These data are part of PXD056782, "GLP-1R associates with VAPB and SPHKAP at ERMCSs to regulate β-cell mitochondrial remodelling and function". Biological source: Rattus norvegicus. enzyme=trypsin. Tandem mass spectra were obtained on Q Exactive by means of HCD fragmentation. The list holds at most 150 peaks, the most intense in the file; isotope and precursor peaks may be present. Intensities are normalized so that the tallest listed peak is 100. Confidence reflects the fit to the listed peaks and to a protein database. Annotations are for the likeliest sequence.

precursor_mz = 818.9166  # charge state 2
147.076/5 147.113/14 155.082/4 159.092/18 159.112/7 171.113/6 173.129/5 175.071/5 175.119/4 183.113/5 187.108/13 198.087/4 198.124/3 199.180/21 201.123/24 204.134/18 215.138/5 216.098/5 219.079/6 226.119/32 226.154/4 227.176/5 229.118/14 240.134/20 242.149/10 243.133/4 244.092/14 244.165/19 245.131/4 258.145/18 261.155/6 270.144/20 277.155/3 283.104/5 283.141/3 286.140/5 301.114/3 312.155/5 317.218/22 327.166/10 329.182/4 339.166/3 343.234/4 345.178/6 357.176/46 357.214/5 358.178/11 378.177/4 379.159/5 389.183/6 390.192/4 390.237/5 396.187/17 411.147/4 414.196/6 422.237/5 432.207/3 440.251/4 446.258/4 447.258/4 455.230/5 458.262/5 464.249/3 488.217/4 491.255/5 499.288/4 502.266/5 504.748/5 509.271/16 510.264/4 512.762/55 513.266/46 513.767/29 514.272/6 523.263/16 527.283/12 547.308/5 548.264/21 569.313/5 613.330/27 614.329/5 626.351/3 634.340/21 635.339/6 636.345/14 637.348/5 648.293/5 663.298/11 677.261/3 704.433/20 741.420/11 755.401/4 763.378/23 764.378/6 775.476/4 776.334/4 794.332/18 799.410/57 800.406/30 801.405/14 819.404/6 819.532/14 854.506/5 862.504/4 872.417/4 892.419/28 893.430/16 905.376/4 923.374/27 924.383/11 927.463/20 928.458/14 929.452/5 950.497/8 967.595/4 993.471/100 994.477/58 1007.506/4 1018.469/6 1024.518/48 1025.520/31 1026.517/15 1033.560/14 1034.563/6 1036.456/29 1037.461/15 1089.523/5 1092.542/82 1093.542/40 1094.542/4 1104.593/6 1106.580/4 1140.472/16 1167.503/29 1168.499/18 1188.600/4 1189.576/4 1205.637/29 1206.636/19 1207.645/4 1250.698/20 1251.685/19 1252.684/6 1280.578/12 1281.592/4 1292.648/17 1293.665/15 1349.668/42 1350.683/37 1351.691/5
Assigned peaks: 147.113 [y1 +K] | 204.134 [y2 +G] | 317.218 [y3 +L] | 446.258 [y4 +E] | 547.308 [y5 +T] | 634.340 [y6 +S] | 763.378 [y7 +E] | 892.419 [y8 +E] | 993.471 [y9 +T] | 1092.542 [y10 +V] | 1292.648 [y12 +SL] | 1349.668 [y13 +G] | 175.071 [b2 +SS] | 345.178 [b4 +IG] | 432.207 [b5 +S] | 187.108 [y2-NH3] | 1188.600 [y11-NH3] | 270.144 [b3-H2O] | 327.166 [b4-H2O] | 414.196 [b5-H2O] | 527.283 [b6-H2O] | 626.351 [b7-H2O] | 147.076 [a2] | 240.134 [internal SIG-H2O] | 258.145 [internal SIG] | 357.214 [internal GSLV] | 635.339 [y6 iso1] | 764.378 [y7 iso1] | 893.430 [y8 iso1] | 994.477 [y9 iso1] | 1093.542 [y10 iso1] | 1094.542 [y10 iso2]
Assignment: SSIGSLVTEESTELGK (99%)
Mods: none
Molecular formula: C68H117N17O29
Calculated monoisotopic mass: 1635.8203 Da
Backbone bonds with an ion: 14 of 15
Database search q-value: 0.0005
Protein match: A-kinase anchor protein SPHKAP (Sphkap, P0C6C0)
Protein's organism: Rattus norvegicus
Precursor neutral mass: 1635.819 Da
Residues the ladder does not order: none